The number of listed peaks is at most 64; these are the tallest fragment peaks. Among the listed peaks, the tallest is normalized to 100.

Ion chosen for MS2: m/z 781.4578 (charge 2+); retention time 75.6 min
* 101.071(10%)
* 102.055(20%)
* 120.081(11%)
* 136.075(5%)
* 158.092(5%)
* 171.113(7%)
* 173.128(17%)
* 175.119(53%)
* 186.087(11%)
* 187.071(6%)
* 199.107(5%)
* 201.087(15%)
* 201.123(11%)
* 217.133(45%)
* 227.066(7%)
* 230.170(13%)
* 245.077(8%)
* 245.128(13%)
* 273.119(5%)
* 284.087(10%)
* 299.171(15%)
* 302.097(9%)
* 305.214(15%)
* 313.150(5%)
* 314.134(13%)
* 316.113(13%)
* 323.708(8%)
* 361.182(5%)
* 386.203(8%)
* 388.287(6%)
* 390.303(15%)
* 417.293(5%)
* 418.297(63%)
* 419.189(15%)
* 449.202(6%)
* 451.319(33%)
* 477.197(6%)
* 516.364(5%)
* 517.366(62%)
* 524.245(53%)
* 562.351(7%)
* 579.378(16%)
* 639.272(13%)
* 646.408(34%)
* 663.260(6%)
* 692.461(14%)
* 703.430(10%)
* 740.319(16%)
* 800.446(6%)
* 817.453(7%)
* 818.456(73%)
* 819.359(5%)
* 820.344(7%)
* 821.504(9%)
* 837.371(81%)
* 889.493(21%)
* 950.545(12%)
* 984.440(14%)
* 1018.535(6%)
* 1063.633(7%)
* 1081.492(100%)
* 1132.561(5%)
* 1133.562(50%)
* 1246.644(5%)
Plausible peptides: {"TVQGLIEELQK[TMTpro]": 0.90}
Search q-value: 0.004; Order taken from the database: T1-V2, Q3-G4
Fragment ions:
Imm-Q: 101.071
Imm-E: 102.055
a2: 173.128
b2: 201.123
cleaved tag: 305.214
b4: 386.203
y1: 451.319
y2-NH3: 562.351
y2: 579.378
y3: 692.461
y4: 821.504
y5: 950.545
y6: 1063.633

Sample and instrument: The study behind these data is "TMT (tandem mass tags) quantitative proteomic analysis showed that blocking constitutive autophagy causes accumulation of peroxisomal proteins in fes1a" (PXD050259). Organism of origin: Arabidopsis thaliana. Sample details: material: seedlings; medium: MS solid medium. Proteins were digested with trypsin. These are HCD spectra acquired on Q Exactive HF.